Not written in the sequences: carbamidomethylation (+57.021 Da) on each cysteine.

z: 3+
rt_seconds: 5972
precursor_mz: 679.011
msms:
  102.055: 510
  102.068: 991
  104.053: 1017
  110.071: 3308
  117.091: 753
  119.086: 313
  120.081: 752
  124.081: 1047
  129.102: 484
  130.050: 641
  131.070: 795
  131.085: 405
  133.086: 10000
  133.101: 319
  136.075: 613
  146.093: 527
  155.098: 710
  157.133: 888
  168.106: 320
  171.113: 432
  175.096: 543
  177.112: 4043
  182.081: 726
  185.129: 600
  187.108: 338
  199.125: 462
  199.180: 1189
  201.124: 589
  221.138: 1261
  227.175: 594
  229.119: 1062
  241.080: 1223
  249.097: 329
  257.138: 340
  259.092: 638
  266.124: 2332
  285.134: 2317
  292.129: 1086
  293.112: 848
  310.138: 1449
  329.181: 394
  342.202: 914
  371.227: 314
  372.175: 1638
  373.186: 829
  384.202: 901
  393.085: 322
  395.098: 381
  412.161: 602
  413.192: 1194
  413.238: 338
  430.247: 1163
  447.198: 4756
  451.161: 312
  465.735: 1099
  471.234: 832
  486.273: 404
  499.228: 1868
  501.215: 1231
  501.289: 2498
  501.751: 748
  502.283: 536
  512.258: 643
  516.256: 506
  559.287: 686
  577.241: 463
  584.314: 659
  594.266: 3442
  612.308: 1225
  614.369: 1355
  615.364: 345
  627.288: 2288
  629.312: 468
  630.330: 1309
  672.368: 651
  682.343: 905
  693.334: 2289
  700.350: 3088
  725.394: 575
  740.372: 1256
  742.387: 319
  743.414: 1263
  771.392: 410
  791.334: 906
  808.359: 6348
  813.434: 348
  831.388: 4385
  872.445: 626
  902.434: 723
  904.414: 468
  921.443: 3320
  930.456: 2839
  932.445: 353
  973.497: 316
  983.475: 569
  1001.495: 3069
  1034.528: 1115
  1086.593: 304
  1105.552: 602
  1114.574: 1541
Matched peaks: y1 at 182.081 | y2 at 310.138 | y3 at 447.198 | y4 at 594.266 | y5 at 693.334 | y6 at 808.359 | y7 at 921.443 | y8 at 1034.528 | b1 at 130.050 | b2 at 259.092 | b3 at 372.175 | b4 at 501.215 | b5 at 629.312 | b6 at 700.350 | b7 at 831.388 | b8 at 930.456 | b8^2 at 465.735 | b9 at 1001.495 | b10 at 1114.574 | y2-H2O at 292.129 | y2-NH3 at 293.112 | y4-NH3 at 577.241 | y6-NH3 at 791.334 | y7-NH3 at 904.414 | b2-H2O at 241.080 | b6-H2O at 682.343 | b9-H2O at 983.475 | a1 at 102.055 | a9 at 973.497 | int(AL-CO) at 157.133 | int(VA) at 171.113 | int(AL) at 185.129 | int(LI-CO) at 199.180 | int(ID-CO) at 201.124 | int(LI) at 227.175 | int(ID) at 229.119 | int(FH-CO) at 257.138 | int(HQ) at 266.124 | int(FH) at 285.134 | int(EKA) at 329.181 | int(LID) at 342.202 | int(LEK) at 371.227 | int(AMVA) at 373.186 | int(VFH) at 384.202 | int(FHQ) at 413.192 | int(ALID) at 413.238 | int(KAMV) at 430.247 | int(DVFH) at 499.228 | int(VFHQ) at 512.258 | M immonium at 104.053 | H immonium at 110.071 | F immonium at 120.081 | Y immonium at 136.075
Proposed sequence: [Acetyl]-SELEKAMVALIDVFHQY
Reliability: 99%
Molecular formula: C93H143N21O28S
Intensity explained: 62%
Backbone bonds with an ion: 16 of 16
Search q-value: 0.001
Protein: Protein S100-B (S100B, P04271)
Residues: 2-18
Protein's organism: Homo sapiens
Measured neutral mass: 2034.011 Da
Residues the ladder does not order: none

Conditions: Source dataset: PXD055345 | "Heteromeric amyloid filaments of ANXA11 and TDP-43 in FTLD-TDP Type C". This one is from Homo sapiens. Recorded for this sample: material: prefrontal cortex, sarkosyl-insoluble filament extract; clinical group: FTLD-TDP type C; extract: sarkosyl-insoluble, chymotrypsin digest; fraction: 5. Digestion of the proteins employed chymotrypsin. Spectra from Q Exactive Plus, fragmentation method HCD.